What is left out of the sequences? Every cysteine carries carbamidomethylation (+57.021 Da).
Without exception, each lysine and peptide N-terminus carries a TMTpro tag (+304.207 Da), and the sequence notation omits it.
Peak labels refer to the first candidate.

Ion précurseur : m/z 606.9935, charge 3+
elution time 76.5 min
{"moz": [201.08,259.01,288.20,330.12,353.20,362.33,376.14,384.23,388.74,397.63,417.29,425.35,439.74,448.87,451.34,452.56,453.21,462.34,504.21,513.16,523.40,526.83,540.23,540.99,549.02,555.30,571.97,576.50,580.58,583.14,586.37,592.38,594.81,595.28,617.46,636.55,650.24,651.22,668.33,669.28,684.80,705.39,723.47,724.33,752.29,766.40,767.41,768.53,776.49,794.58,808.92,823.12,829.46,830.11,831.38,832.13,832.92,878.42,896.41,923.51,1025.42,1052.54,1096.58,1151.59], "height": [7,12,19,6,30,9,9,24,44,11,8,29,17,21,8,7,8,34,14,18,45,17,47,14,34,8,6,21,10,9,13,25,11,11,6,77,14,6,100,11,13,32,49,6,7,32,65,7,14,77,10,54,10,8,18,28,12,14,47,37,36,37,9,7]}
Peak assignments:
288.20 y2
425.35 y3
540.23 y4
668.33 y5
767.41 y6
384.23 y6²⁺
896.41 y7
448.87 y7²⁺
1025.42 y8
513.16 y8²⁺
1096.58 y9
549.02 y9²⁺
592.38 y10²⁺
523.40 b2
723.47 b4
362.33 b4²⁺
794.58 b5
923.51 b6
462.34 b6²⁺
1052.54 b7
526.83 b7²⁺
1151.59 b8
576.50 b8²⁺
766.40 b11²⁺
823.12 b12²⁺
650.24 y5-H2O
878.42 y7-H2O
439.74 y7-H2O²⁺
504.21 y8-H2O²⁺
705.39 b4-H2O
776.49 b5-H2O
453.21 b6-H2O²⁺
651.22 y5-H2O+i
669.28 y5+i
724.33 b4+i
768.53 y6+i
Assignment: AFLSAEEVQDHLR (high, 99%)
PTMs: only the fixed ones | Monoisotopic mass: 1817.9597 Da | Intensity explained: 71% | Backbone bonds with an ion: 11 of 12 | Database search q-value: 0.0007 | From protein: Ketimine reductase mu-crystallin (Crym, O54983) | Organism: Mus musculus | Precursor neutral mass: 1817.959 Da | Specificity: one end was not made by the enzyme

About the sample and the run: The sample was taken from Mus musculus. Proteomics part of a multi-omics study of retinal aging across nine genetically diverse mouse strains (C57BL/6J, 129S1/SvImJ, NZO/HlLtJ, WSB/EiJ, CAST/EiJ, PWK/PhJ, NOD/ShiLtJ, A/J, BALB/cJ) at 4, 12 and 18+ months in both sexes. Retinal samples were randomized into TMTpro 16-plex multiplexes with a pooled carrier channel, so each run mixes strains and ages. Sample details: material: retina; mixed conditions: nine mouse strains at 4, 12 and 18 months, both sexes, plus pooled carrier channel. The digestion used trypsin. Acquired on Orbitrap Eclipse with CID. Fragments were measured at unit resolution, so match them within 0.5 m/z.